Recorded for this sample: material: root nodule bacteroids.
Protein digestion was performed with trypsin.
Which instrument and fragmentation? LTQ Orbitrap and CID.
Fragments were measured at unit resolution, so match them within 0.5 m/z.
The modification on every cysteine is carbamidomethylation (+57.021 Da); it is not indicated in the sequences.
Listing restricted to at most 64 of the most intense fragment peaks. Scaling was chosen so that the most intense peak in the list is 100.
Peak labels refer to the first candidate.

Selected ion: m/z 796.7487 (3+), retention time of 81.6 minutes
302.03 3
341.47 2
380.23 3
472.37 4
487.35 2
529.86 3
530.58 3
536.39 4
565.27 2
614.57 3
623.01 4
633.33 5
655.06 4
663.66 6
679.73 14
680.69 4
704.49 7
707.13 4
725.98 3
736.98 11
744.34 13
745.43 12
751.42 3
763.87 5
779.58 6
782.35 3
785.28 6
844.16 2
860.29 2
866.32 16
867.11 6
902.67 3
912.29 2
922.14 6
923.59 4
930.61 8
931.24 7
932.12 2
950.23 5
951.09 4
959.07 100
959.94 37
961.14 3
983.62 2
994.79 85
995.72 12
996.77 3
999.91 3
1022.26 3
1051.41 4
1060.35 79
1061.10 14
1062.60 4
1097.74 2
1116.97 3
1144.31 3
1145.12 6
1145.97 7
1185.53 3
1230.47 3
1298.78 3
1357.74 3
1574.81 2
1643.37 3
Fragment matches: 633.33 y6 | 704.49 y7 +A | 902.67 y9 +VV | 529.86 y10++ +R | 623.01 y11++ +W | 1357.74 y12 +I | 679.73 y12++ | 736.98 y13++ +D | 866.32 y15++ +EE | 930.61 y16++ +E | 959.07 y17++ +G | 994.79 y18++ +A | 1060.35 y19++ +M | 1145.12 y21++ +GI | 472.37 b5 | 744.34 b13++ | 1022.26 b19++
Proposed peptide: VGIMAGEEEDIWRVVASEAAKK - 99%
Modified residues: none; Calculated monoisotopic mass: 2387.2155 Da; Precursor error: +3.7 ppm; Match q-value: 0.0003; Precursor neutral mass: 2387.224 Da; Stretches of unproven order: G2-I3, S17-A19, A20-K22